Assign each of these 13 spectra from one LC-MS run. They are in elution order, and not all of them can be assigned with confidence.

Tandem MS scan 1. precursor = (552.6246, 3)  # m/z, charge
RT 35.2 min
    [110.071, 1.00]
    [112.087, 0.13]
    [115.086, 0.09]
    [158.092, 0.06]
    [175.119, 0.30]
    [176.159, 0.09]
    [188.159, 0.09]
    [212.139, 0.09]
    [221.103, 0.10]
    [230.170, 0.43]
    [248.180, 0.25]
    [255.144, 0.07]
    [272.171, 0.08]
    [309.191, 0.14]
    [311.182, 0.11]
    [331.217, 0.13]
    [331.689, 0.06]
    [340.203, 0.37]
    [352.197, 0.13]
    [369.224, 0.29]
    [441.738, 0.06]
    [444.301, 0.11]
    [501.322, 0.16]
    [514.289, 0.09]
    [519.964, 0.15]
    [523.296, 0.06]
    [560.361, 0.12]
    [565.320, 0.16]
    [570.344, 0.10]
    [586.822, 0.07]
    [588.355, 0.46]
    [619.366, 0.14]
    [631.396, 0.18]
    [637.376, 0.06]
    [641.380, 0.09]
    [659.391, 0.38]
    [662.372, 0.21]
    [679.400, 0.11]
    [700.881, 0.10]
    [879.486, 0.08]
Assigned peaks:
ion	m/z
Imm-H	110.071
Imm-R-17	112.087
y1-17	158.092
y1	175.119
whole tag	230.170
y2-17	255.144
y2	272.171
internal PGR	311.182
b1	331.217
y6-17(2+)	331.689
y6(2+)	340.203
y3-17	352.197
y3	369.224
b2	444.301
b3	501.322
parent-98(3+)	519.964
a4	560.361
y5-17	565.320
b4-18	570.344
b4	588.355
a5	631.396
b5-18	641.380
b5	659.391
y6-17	662.372
y6	679.400
b7-98	879.486
Possible peptides: {"[TMT6plex]-TLGSAHT[Phospho]PGRPPR": "near certain, 99%"}

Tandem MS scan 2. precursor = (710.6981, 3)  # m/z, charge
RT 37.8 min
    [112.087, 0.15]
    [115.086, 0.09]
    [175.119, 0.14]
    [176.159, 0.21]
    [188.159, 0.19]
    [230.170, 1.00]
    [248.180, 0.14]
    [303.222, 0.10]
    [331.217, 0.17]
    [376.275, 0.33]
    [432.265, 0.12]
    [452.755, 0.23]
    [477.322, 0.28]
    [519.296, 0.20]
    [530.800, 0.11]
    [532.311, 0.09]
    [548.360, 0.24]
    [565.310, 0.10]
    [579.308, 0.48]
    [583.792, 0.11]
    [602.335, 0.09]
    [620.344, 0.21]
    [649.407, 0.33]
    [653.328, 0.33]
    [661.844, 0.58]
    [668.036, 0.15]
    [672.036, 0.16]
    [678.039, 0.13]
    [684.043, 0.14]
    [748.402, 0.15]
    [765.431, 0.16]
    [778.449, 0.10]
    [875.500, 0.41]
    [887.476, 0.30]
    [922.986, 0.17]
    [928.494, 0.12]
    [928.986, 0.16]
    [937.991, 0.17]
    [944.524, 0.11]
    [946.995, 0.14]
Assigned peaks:
ion	m/z
Imm-R-17	112.087
whole tag	230.170
a1	303.222
b1	331.217
y1	376.275
b2	432.265
b6(2+)	452.755
y2	477.322
b3	519.296
y3	548.360
b9-98(2+)	579.308
b4-18	602.335
b4	620.344
y4	649.407
parent-98(3+)	678.039
b5	748.402
y5	778.449
y6	875.500
b6-17	887.476
y7-98	944.524
Possible peptides: {"[TMT6plex]-TTSTQRPSS[Phospho]PETATK[TMT6plex]": "very likely, 95%"}

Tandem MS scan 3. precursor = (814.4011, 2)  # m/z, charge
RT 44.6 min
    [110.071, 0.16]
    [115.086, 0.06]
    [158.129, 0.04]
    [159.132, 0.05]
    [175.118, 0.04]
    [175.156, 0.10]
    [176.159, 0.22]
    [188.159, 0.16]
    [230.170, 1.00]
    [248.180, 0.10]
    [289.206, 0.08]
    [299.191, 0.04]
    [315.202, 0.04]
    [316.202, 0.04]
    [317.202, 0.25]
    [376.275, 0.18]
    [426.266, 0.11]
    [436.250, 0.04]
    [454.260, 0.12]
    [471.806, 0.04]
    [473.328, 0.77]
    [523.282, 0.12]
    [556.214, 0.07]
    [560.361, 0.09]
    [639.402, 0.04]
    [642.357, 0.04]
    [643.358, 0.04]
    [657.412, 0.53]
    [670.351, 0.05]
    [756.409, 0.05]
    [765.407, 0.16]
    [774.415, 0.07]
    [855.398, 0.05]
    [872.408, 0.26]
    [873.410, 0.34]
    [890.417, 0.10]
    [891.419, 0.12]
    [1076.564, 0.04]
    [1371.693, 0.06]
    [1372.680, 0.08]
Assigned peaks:
ion	m/z
Imm-H	110.071
whole tag	230.170
a1	289.206
b1	317.202
y1	376.275
a2	426.266
b2-18	436.250
b2	454.260
y2	473.328
b3-98	523.282
y3	560.361
y4-18	639.402
y4	657.412
b4-98	670.351
b6-98	872.408
b6-98 13C	873.410
Possible peptides: {"[TMT6plex]-SHS[Phospho]FSDPSPK[TMT6plex] isolated at M+1": "likely, 70%", "[TMT6plex]-SHSFS[Phospho]DPSPK[TMT6plex] isolated at M+1": "long shot, 25%"}
Localization is not certain.

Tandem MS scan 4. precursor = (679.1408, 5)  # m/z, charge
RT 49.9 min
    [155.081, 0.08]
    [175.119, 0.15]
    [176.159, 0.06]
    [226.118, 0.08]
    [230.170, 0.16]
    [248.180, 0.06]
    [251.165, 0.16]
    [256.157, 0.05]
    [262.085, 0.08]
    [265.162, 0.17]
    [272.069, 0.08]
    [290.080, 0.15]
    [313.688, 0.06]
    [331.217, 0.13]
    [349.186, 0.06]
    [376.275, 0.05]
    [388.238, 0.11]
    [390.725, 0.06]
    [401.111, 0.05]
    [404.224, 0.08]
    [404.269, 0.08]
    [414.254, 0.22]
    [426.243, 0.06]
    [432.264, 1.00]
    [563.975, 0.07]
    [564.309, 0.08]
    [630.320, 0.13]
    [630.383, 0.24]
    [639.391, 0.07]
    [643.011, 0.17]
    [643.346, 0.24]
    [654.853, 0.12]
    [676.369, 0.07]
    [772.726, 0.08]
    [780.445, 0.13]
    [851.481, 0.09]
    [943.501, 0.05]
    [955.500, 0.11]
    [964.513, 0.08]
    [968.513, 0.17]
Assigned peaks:
ion	m/z
internal PG	155.081
y1	175.119
internal PQ	226.118
whole tag	230.170
internal C[Carbamidomethyl]E-28	262.085
internal C[Carbamidomethyl]E-18	272.069
internal C[Carbamidomethyl]E	290.080
b1	331.217
internal PPPG	349.186
y3	404.224
a2	404.269
b2-18	414.254
b2	432.264
y15(3+)	563.975
y15(3+) 13C	564.309
y5	630.320
y12(2+)	654.853
b6	780.445
b7	851.481
y9	968.513
Possible peptides: {"[TMT6plex]-TTPPPGAQC[Carbamidomethyl]EVPAS[Phospho]PQRPSRPGALPEQTR": "very likely, 85%"}

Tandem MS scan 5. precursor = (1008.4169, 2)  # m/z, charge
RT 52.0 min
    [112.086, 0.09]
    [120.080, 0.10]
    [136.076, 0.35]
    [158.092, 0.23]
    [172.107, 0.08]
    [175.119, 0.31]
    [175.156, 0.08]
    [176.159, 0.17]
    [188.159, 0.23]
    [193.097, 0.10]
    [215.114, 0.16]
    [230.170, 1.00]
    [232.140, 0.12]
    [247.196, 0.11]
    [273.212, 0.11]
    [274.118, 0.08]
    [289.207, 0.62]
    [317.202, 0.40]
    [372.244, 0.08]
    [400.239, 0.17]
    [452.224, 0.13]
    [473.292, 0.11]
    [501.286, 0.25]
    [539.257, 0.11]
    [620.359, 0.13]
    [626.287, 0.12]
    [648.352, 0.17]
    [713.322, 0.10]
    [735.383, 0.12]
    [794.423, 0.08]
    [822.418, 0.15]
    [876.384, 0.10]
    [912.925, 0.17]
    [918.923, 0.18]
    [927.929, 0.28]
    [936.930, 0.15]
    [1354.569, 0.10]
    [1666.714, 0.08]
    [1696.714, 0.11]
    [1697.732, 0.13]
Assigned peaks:
ion	m/z
Imm-R-17	112.086
Imm-F	120.080
Imm-Y	136.076
y1-17	158.092
y1	175.119
y2-17	215.114
whole tag	230.170
y2	232.140
a1	289.207
b1	317.202
b2-64	400.239
y4	452.224
y5	539.257
y6	626.287
y7	713.322
y8	876.384
Possible peptides: {"[TMT6plex]-SM[Oxidation]T[Phospho]FSSSSYSSSGYGR": "toss-up, 40%", "[TMT6plex]-SM[Oxidation]TFS[Phospho]SSSYSSSGYGR": "long shot, 25%", "[TMT6plex]-SM[Oxidation]TFSS[Phospho]SSYSSSGYGR": "long shot, 15%", "[TMT6plex]-SM[Oxidation]TFSSS[Phospho]SYSSSGYGR": "long shot, 10%"}
Localization is not certain.

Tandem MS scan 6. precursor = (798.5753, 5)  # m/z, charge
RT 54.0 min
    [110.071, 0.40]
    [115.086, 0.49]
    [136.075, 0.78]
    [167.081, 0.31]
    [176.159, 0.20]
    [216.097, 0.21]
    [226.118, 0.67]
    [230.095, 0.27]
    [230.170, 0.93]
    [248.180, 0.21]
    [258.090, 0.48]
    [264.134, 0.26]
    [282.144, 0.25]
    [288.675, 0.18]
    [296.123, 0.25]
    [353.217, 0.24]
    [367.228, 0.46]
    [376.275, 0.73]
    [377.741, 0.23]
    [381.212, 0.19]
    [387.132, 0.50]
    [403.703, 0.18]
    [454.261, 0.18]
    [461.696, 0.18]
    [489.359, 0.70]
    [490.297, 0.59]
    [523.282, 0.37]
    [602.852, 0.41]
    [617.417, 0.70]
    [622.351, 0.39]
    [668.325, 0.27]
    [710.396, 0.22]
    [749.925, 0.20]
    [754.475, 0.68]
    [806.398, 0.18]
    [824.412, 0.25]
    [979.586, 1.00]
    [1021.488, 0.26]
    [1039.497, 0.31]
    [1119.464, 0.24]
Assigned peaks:
ion	m/z
Imm-H	110.071
Imm-Y	136.075
internal SQ	216.097
internal QP	226.118
internal PC[Carbamidomethyl]-28	230.095
whole tag	230.170
internal PC[Carbamidomethyl]	258.090
internal PPS-18	264.134
internal PPS	282.144
b1	367.228
y1	376.275
y4(2+)	377.741
internal PPSV	381.212
internal PC[Carbamidomethyl]E	387.132
b2	454.261
b6(2+)	461.696
y2	489.359
y6(2+)	490.297
b3-98	523.282
y8(2+)	602.852
y3	617.417
b4-98	622.351
y11(2+)	710.396
y4	754.475
b6-98	824.412
y6	979.586
b8-98	1039.497
b8-18	1119.464
Possible peptides: {"[TMT6plex]-HSS[Phospho]VSDSQPC[Carbamidomethyl]EPPSVGTEYSQGASPQPQHQLK[TMT6plex] isolated at M+1": "toss-up, 45%", "[TMT6plex]-HSSVS[Phospho]DSQPC[Carbamidomethyl]EPPSVGTEYSQGASPQPQHQLK[TMT6plex] isolated at M+1": "long shot, 35%", "[TMT6plex]-HSS[Phospho]VSDSQPC[Carbamidomethyl]EPPSVGTEYSQ[Deamidated]GASPQPQHQLK[TMT6plex]": "long shot, 5%"}

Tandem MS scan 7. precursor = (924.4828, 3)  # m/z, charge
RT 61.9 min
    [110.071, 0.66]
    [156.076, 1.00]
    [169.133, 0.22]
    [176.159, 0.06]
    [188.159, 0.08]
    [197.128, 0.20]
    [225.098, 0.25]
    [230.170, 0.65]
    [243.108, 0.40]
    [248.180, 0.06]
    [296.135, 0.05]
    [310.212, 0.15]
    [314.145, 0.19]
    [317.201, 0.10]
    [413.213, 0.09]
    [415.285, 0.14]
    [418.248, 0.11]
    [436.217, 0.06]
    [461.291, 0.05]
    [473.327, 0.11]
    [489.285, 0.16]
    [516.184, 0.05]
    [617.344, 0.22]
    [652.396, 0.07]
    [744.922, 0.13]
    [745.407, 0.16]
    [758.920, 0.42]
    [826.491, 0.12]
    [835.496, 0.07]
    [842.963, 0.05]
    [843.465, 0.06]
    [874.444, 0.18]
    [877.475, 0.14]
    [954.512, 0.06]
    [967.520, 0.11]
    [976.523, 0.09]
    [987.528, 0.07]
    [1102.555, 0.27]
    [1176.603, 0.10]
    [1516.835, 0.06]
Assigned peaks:
ion	m/z
Imm-H	110.071
y1	156.076
internal PV-28	169.133
internal PV	197.128
y2-18	225.098
whole tag	230.170
y2	243.108
y3-18	296.135
internal PVI	310.212
y3	314.145
b1	317.201
y4	413.213
internal GK[TMT6plex]	415.285
b2	418.248
a3	461.291
b3	489.285
b4	617.344
b5	745.407
b10(2+)	758.920
b12(2+)	842.963
b12(2+) 13C	843.465
b6	874.444
b13-98(2+)	877.475
b15-98(2+)	976.523
b7	987.528
b8	1102.555
b10	1516.835
Possible peptides: {"[TMT6plex]-STAQQELDGK[TMT6plex]PAS[Phospho]PTPVIVASH": "likely, 80%", "[TMT6plex]-STAQQELDGK[TMT6plex]PASPT[Phospho]PVIVASH": "long shot, 15%"}
Localization is not certain.

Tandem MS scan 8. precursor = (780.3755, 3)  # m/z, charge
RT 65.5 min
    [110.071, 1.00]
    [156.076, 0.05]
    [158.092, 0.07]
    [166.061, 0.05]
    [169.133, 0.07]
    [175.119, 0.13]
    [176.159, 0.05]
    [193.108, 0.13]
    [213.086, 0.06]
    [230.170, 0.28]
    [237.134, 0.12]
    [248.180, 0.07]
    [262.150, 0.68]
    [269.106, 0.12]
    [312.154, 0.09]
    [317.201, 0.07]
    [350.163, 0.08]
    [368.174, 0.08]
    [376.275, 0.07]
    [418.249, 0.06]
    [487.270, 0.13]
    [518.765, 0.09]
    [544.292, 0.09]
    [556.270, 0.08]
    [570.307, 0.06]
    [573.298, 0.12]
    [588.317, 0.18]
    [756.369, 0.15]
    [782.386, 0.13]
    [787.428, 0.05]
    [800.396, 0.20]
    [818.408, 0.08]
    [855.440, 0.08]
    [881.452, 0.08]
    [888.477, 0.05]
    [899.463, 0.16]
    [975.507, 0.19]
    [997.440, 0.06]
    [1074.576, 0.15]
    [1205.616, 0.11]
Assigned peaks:
ion	m/z
Imm-H	110.071
y1-17	158.092
y1	175.119
internal PN[Deamidated]	213.086
whole tag	230.170
internal VH	237.134
y2	262.150
internal HM	269.106
internal PN[Deamidated]V	312.154
b1	317.201
internal VHM	368.174
b2	418.249
b3-18	487.270
b8-98(2+)	518.765
y5-17	556.270
y5	573.298
b4-98	588.317
y7	787.428
b6-98	800.396
y15-18(2+)	818.408
y8	888.477
b7-98	899.463
y9	975.507
b7	997.440
y10	1074.576
y11	1205.616
Possible peptides: {"[TMT6plex]-STST[Phospho]PN[Deamidated]VHMVSTTLPVDSR": "very likely, 90%"}

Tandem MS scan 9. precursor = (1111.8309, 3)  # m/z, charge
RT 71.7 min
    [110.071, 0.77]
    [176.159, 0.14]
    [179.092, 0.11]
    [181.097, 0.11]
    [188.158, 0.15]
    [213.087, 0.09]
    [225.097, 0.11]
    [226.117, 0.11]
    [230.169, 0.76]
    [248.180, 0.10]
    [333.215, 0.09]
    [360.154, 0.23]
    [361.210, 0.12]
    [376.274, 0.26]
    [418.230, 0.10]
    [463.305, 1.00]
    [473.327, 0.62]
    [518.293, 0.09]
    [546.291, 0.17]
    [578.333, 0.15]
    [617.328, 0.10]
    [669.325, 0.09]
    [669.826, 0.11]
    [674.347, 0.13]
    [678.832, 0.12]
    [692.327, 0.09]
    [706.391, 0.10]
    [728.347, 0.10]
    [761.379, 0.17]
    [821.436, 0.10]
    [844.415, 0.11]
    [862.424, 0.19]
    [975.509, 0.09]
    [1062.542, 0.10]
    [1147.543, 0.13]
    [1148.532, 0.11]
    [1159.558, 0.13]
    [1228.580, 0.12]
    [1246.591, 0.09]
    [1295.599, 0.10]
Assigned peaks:
ion	m/z
Imm-H	110.071
whole tag	230.169
a1	333.215
internal PFD	360.154
b1	361.210
y1	376.274
b2	418.230
a3	518.293
b3	546.291
b4	617.328
b5	674.347
b12-18(2+)	692.327
b6	761.379
b7-18	844.415
b7	862.424
b8	975.509
b9	1062.542
b10-18	1159.558
b11-18	1246.591
Possible peptides: {"[TMT6plex]-MGQAGSTISN[Deamidated]SHAQPFDFPDDNQNS[Phospho]K[TMT6plex] isolated at M+1": "toss-up, 60%", "[TMT6plex]-MGQAGSTISNS[Phospho]HAQPFDFPDDNQNSK[TMT6plex] isolated at M+2": "long shot, 10%", "[TMT6plex]-MGQAGSTISNSHAQPFDFPDDN[Deamidated]QNS[Phospho]K[TMT6plex] isolated at M+1": "long shot, 5%", "[TMT6plex]-MGQAGSTISNSHAQPFDFPDDNQNS[Phospho]K[TMT6plex] isolated at M+2": "long shot, 5%"}

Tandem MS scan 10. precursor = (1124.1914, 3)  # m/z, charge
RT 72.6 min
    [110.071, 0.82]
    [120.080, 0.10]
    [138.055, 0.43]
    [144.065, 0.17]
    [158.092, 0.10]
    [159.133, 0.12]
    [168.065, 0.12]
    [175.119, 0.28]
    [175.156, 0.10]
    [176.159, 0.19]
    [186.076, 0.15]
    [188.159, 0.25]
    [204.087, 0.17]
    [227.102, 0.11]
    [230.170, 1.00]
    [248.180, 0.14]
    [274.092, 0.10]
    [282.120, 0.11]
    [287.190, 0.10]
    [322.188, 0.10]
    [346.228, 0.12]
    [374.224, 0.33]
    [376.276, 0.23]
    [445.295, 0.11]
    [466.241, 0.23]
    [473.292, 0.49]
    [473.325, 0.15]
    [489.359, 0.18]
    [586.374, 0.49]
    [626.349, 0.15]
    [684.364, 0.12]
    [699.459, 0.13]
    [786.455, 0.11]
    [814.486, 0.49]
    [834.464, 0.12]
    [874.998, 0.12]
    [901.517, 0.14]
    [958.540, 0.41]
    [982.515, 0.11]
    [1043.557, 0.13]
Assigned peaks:
ion	m/z
Imm-H	110.071
Imm-F	120.080
y1-17	158.092
y1	175.119
whole tag	230.170
internal SGH	282.120
b1	287.190
y2	322.188
a2	346.228
b2	374.224
a3	445.295
y4	466.241
b3	473.292
b4	586.374
y9(2+)	626.349
b5	699.459
b6	814.486
b7	901.517
b8	958.540
Possible peptides: {"[TMT6plex]-GSVILDSGHLS[Phospho]TASSS[Phospho]DDLK[TMT6plex]GEEGSFR isolated at M+1": "long shot, 15%", "[TMT6plex]-GSVILDSGHLS[Phospho]TASS[Phospho]SDDLK[TMT6plex]GEEGSFR isolated at M+1": "long shot, 10%", "[TMT6plex]-GSVILDSGHLSTASS[Phospho]S[Phospho]DDLK[TMT6plex]GEEGSFR isolated at M+1": "long shot, 10%", "[TMT6plex]-GSVILDSGHLSTAS[Phospho]SS[Phospho]DDLK[TMT6plex]GEEGSFR isolated at M+1": "long shot, 10%"}
Localization is not certain.

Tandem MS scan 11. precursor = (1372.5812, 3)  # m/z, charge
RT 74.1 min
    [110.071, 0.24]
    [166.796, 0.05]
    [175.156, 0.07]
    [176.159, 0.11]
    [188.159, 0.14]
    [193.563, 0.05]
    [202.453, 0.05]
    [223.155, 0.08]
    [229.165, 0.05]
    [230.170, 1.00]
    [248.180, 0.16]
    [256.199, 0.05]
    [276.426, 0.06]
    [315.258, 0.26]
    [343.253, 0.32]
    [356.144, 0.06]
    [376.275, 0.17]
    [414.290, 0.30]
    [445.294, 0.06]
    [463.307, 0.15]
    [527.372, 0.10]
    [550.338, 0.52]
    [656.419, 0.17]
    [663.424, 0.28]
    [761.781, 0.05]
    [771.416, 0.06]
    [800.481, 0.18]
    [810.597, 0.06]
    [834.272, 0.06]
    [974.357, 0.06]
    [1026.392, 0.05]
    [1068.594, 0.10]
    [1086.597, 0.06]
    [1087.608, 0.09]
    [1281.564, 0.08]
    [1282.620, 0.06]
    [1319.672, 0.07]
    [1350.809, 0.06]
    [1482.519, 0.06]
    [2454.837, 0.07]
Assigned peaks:
ion	m/z
Imm-H	110.071
whole tag	230.170
a1	315.258
b1	343.253
internal PEE	356.144
y1	376.275
b2	414.290
y2-18	445.294
y2	463.307
b3	527.372
y3	550.338
b4	656.419
y4	663.424
y5	800.481
b8-17	1068.594
y7	1087.608
Possible peptides: {"[TMT6plex]-IALESEGRPEEQM[Oxidation]ES[Phospho]DNC[Carbamidomethyl]S[Phospho]GGDDDWTHLSSK[TMT6plex] isolated at M+2": "toss-up, 45%", "[TMT6plex]-IALES[Phospho]EGRPEEQM[Oxidation]ESDNC[Carbamidomethyl]S[Phospho]GGDDDWTHLSSK[TMT6plex] isolated at M+2": "long shot, 20%", "[TMT6plex]-IALES[Phospho]EGRPEEQM[Oxidation]ES[Phospho]DNC[Carbamidomethyl]SGGDDDWTHLSSK[TMT6plex] isolated at M+2": "long shot, 15%"}
Localization is not certain.

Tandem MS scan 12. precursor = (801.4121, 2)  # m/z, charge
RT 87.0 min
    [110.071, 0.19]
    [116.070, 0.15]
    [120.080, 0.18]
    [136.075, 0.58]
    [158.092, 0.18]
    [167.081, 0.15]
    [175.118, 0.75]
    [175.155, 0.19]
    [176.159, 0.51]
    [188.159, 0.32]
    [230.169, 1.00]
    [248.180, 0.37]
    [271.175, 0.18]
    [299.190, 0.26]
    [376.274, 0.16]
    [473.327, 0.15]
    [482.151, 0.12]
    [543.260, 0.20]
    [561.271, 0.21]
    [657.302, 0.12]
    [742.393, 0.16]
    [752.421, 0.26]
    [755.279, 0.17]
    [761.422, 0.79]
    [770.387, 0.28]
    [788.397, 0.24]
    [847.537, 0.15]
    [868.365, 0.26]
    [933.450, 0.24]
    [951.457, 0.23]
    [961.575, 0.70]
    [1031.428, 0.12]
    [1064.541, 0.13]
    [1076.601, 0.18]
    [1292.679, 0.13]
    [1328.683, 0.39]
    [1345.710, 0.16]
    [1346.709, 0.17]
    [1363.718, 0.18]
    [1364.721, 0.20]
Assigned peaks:
ion	m/z
Imm-Y	136.075
y1-17	158.092
y1	175.118
whole tag	230.169
y2-17	271.175
b3-98	543.260
b4-98	657.302
parent-98(2+)	752.421
b4	755.279
b5-98	770.387
y7	847.537
b5	868.365
b6-98	933.450
y8	961.575
b6	1031.428
y9	1076.601
Possible peptides: {"[TMT6plex]-S[Phospho]EDNLYLAVLR": "near certain, 99%"}

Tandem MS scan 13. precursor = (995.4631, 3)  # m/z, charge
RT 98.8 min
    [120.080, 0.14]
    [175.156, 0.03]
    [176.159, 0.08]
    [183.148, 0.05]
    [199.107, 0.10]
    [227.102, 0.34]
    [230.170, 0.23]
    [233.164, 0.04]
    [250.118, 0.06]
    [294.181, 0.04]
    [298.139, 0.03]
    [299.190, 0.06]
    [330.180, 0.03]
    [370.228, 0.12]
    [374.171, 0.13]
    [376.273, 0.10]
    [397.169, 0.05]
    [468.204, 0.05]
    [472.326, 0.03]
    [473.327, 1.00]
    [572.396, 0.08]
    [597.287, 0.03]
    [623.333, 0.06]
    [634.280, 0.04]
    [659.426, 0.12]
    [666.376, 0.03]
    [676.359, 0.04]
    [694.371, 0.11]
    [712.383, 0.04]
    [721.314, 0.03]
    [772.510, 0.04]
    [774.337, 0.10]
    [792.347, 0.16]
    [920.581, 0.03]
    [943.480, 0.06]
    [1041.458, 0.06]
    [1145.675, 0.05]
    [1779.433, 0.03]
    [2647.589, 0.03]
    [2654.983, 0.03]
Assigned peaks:
ion	m/z
Imm-F	120.080
internal PE-28	199.107
internal PE	227.102
whole tag	230.170
internal APE	298.139
b2-98	370.228
internal PEF	374.171
y1	376.273
b1	397.169
b2	468.204
y2	473.327
y3	572.396
b4-18	634.280
y4	659.426
y10(2+)	666.376
b6-98	712.383
b5-18	721.314
y5	772.510
b6-18	792.347
y8	1145.675
Possible peptides: {"[TMT6plex]-S[Phospho]APSSAPS[Phospho]T[Phospho]PLSTDAPEFLSVPK[TMT6plex]": "long shot, 15%", "[TMT6plex]-S[Phospho]APSSAPST[Phospho]PLS[Phospho]TDAPEFLSVPK[TMT6plex]": "long shot, 15%", "[TMT6plex]-S[Phospho]APS[Phospho]SAPST[Phospho]PLSTDAPEFLSVPK[TMT6plex]": "long shot, 15%", "[TMT6plex]-S[Phospho]APSSAPST[Phospho]PLST[Phospho]DAPEFLSVPK[TMT6plex]": "long shot, 10%"}
Localization is not certain.

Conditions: The sample originates from Homo sapiens. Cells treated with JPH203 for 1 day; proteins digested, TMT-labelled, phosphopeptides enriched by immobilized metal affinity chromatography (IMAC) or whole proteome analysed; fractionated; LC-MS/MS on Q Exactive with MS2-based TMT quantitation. The digest was prepared with trypsin. Measurements were performed with Q Exactive as the instrument.